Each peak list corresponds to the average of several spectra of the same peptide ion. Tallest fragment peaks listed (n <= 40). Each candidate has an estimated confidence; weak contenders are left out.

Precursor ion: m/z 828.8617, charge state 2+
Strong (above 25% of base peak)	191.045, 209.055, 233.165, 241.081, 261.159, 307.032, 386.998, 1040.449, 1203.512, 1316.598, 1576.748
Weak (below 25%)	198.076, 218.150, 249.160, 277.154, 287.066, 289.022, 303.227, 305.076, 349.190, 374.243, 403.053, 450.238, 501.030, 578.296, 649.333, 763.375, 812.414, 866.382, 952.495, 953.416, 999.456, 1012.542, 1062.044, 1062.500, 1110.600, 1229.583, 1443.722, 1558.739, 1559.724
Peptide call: FIIY(ph)SSCNAQTMAK (99%)
Mods: phosphorylation on Y4
Matched intensity: 33%
Bond coverage: 11 of 13
Protein's organism: Escherichia coli
Stretches of unproven order: F1-I2, A13-K14
Identified fragments:
y2 218.150
a2 233.165
b2 261.159
y3 349.190
b3 374.243
y4 450.238
y5 578.296
y6 649.333
y7 763.375
y8 866.382
y9 953.416
y10 1040.449

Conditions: Sample: Escherichia coli. Spectra were acquired by HCD fragmentation.